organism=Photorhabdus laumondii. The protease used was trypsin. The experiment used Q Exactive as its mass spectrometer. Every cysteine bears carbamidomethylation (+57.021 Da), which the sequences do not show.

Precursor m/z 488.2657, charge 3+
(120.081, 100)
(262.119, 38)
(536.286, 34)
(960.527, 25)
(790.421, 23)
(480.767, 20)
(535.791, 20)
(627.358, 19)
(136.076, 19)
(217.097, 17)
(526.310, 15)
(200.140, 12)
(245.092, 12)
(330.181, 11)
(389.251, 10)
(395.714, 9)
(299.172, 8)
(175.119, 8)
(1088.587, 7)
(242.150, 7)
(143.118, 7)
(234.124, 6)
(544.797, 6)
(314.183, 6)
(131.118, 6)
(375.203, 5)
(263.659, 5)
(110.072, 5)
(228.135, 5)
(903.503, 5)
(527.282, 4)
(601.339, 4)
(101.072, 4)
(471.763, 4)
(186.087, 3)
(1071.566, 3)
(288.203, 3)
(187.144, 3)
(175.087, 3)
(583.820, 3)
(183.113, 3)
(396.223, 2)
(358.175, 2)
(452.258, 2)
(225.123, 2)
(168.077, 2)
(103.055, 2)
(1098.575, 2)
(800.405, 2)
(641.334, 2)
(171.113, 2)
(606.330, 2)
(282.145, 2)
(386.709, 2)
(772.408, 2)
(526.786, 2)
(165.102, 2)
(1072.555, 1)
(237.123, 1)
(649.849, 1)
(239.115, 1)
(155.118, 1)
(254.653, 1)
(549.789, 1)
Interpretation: FNIQGLYTHTLR
Probability correct: 99%
Elemental formula: C67H103N19O18
Monoisotopic mass: 1461.7728 Da
Precursor error: +1.7 ppm
Intensity explained: 87%
Backbone bonds with an ion: 10 of 11
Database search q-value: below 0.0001
Organism: Photorhabdus laumondii
Precursor neutral mass: 1461.775 Da
Residues whose order the peaks leave open: F1-N2
Assignments: 175.119 (y1 +R); 288.203 (y2 +L); 389.251 (y3 +T); 526.310 (y4 +H); 263.659 (y4^2); 627.358 (y5 +T); 314.183 (y5^2); 790.421 (y6 +Y); 395.714 (y6^2); 903.503 (y7 +L); 452.258 (y7^2); 960.527 (y8 +G); 480.767 (y8^2); 1088.587 (y9 +Q); 544.797 (y9^2); 601.339 (y10^2 +I); 262.119 (b2 +FN); 375.203 (b3 +I); 254.653 (y4-H2O^2); 772.408 (y6-H2O); 386.709 (y6-H2O^2); 471.763 (y8-H2O^2); 1071.566 (y9-NH3); 535.791 (y9-H2O^2); 536.286 (y9-NH3^2); 649.849 (y11-NH3^2); 245.092 (b2-NH3); 358.175 (b3-NH3); 234.124 (a2); 143.118 (int. GL-CO); 171.113 (int. GL); 186.087 (int. QG); 200.140 (int. NI-CO); 228.135 (int. NI); 239.115 (int. TH); 242.150 (int. IQ); 299.172 (int. IQG); 101.072 (imm(Q)); 110.072 (imm(H)); 120.081 (imm(F)); 136.076 (imm(Y)); 396.223 (y6^2 isotope); 1072.555 (y9-NH3 isotope)